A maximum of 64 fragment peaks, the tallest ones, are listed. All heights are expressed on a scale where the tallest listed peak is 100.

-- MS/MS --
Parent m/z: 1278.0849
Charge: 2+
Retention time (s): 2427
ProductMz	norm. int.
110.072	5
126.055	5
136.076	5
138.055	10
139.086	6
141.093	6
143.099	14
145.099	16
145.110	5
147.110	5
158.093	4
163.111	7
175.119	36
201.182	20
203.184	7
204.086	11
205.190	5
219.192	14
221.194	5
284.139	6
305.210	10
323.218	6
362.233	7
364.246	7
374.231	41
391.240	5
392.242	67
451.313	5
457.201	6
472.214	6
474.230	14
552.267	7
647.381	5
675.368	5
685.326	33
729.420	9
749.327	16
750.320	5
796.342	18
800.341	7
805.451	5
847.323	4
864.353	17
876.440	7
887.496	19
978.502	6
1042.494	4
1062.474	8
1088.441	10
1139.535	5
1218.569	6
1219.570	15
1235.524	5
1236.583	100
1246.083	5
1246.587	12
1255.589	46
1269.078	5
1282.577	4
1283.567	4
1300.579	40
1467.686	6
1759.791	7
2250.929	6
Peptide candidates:
1) (+304.21)-SPWSNTYDPPLEDGAM(+15.99)PSDR - 0.90
Modified residues: an iTRAQ 8-plex tag on the N-terminus and oxidation on M16
Formula: C103[13C]7H163N28[15N]O39S
Calculated mass: 2554.1589 Da
Intensity explained: 57%
Bond coverage: 8 of 19
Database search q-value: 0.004
Protein: F-actin-capping protein subunit beta (C7M84_023228, A0A3R7MIL4)
Order not shown by the fragments: P2-W3, S4-N5, T6-D8, P9-E12, G14-M16, P17-D19
What each peak is:
  136.076 imm(Y)
  158.093 y1-NH3
  175.119 y1
  305.210 cleaved tag
  364.246 a1
  392.242 b1
  457.201 y4-NH3
  474.230 y4
  552.267 int(PPLED)
  647.381 a3
  675.368 b3
  685.326 y7-CH4SO
  749.327 y7
  847.323 y8-NH3
  864.353 y8
  876.440 b5
  1139.535 y11-CH4SO
  1236.583 y12-CH4SO
  1246.083 parent-CH4SO++
  1246.587 parent-CH4SO++ M+1
  1255.589 b8
  1269.078 parent-H2O++
  1282.577 y12-H2O
  1283.567 y12-NH3
  1300.579 y12

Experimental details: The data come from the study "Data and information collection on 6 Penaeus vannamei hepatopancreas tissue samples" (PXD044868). Source organism: Penaeus vannamei. Sample details: material: hepatopancreas; treatment: white spot syndrome virus infection; time: 12 h post infection. Peptides were produced with trypsin as the protease. Run on Q Exactive HF.